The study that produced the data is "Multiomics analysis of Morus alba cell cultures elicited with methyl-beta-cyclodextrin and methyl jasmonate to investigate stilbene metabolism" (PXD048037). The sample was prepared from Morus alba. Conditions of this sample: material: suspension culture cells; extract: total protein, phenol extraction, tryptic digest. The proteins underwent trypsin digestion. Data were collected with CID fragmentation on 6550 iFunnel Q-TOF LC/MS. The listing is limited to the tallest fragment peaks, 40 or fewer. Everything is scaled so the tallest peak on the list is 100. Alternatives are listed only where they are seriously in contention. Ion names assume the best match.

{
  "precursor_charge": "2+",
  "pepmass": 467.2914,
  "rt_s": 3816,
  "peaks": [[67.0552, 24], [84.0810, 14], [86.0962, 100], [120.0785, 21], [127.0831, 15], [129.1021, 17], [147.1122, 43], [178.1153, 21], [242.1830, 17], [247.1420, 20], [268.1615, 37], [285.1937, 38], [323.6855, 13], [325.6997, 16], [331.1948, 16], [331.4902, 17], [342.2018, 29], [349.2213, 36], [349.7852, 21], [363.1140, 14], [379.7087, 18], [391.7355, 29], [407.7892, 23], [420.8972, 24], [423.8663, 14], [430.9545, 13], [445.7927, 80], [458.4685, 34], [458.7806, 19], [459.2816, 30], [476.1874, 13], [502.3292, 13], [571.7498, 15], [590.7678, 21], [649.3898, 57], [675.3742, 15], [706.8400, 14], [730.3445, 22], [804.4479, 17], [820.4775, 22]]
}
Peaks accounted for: 147.1122 (y1+ +K), 502.3292 (y4+ +LEL), 649.3898 (y5+ +F), 820.4775 (y6+ +K(carb)), 285.1937 (b2+ +LK(carb)), 129.1021 (y1-H2O+), 268.1615 (b2-NH3+), 458.7806 (p-NH3++), 84.0810 (imm. K-NH3), 86.0962 (imm. L/I), 120.0785 (imm. F)
Hits: {"LK(carb)FLELK": "uncertain, 45%", "IK(carb)FLELK": "uncertain, 45%"}
Neutral mass: 932.568 Da